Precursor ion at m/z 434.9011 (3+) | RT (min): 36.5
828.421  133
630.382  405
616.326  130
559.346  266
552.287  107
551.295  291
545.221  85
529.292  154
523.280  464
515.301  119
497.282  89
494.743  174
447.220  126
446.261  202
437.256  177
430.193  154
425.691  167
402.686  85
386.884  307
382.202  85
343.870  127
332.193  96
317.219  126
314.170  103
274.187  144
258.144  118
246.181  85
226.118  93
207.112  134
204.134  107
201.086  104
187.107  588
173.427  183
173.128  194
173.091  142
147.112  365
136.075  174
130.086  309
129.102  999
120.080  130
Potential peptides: {"AK[Carboxymethyl]GDDKAIEAVK": 0.75}
Neutral mass: 1301.681 Da
Marked peaks:
m/z 129.10: y(1)-H2O
m/z 130.09: y(1)-NH3
m/z 147.11: y(1)
m/z 246.18: y(2)
m/z 258.14: b(2)
m/z 314.17: AIE internal
m/z 317.22: y(3)
m/z 430.19: b(4)
m/z 437.26: y(8)²⁺
m/z 446.26: y(4)
m/z 523.28: y(10)²⁺
m/z 545.22: b(5)
m/z 559.35: y(5)
m/z 616.33: y(11)²⁺
m/z 630.38: y(6)

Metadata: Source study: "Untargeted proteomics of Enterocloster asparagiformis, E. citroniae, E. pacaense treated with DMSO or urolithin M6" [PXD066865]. The peptides result from digestion with trypsin. For these measurements the instrument was Orbitrap Fusion.